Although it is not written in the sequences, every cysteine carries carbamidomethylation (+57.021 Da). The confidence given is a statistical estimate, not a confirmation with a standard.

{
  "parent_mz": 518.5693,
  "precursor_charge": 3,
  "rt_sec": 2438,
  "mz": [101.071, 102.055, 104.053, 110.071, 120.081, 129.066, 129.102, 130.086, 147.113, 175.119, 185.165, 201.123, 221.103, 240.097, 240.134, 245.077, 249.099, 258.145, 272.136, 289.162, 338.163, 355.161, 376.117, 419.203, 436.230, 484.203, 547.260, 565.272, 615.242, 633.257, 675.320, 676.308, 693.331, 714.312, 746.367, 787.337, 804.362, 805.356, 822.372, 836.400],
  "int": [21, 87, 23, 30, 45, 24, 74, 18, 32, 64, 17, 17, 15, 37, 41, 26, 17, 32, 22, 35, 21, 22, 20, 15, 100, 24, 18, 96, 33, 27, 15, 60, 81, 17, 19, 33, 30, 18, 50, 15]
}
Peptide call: EKDEMVEQEFNR (prob. 99%)
Modifications: none
Calculated monoisotopic mass: 1552.6828 Da
Mass error: +2.1 ppm
Intensity explained: 74%
Cleavages seen: 8 of 11
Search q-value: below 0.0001
Neutral mass: 1552.686 Da
Ions assigned:
175.119	y1
289.162	y2
436.230	y3
565.272	y4
693.331	y5
822.372	y6
258.145	b2
633.257	b5
272.136	y2-17
419.203	y3-17
547.260	y4-18
675.320	y5-18
676.308	y5-17
338.163	y5-18^2+
804.362	y6-18
240.134	b2-18
355.161	b3-18
484.203	b4-18
615.242	b5-18
714.312	b6-18
102.055	a1
245.077	DE internal
376.117	DEM internal
101.071	Q immonium
104.053	M immonium
120.081	F immonium

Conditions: This one is from Homo sapiens. The proteins underwent trypsin digestion. Fragmentation: HCD; instrument: Q Exactive Plus.